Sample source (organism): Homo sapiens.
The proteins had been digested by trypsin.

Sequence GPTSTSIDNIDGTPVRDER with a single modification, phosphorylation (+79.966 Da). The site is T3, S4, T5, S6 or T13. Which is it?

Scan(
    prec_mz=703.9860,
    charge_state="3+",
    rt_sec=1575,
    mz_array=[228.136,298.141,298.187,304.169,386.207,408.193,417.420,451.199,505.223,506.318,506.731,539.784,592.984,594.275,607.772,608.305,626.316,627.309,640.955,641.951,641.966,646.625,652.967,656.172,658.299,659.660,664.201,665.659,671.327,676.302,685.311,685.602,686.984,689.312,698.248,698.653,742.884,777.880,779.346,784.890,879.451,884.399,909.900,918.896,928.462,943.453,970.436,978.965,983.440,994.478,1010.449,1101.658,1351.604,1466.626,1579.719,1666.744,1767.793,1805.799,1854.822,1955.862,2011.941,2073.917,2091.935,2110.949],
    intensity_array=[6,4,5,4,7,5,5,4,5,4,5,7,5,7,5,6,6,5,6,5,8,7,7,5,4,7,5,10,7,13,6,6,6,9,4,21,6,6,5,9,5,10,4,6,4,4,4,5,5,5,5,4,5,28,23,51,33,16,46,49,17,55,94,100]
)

The site is T13: GPTSTSIDNIDGT[Phospho]PVRDER. Evidence: y11 2+ at 676.302, y12 at 1466.626 and y13 at 1579.719. Fits T13. Does not fit S6. The observation of y12 at 1466.626, y13 at 1579.719 and y14 at 1666.744 is consistent with T13 and inconsistent with T5. The site that agrees with y12 at 1466.626, y14 at 1666.744 and y15 at 1767.793 is T13 and not S4.

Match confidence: secure
Interpreted peaks: 1666.744 (y14) | 1955.862 (y17) | 1854.822 (y16) | 1767.793 (y15) | 1466.626 (y12) | 1579.719 (y13) | 676.302 (y11 2+) | 884.399 (y15 2+) | 784.890 (y14-H3PO4 2+) | 671.327 (precursor-H3PO4 3+) | 386.207 (y6 2+) | 626.316 (b7-H2O) | 918.896 (y16-H2O 2+) | 228.136 (a3) | 505.223 (y8 2+) | 627.309 (y11-H3PO4 2+) | 1351.604 (y11)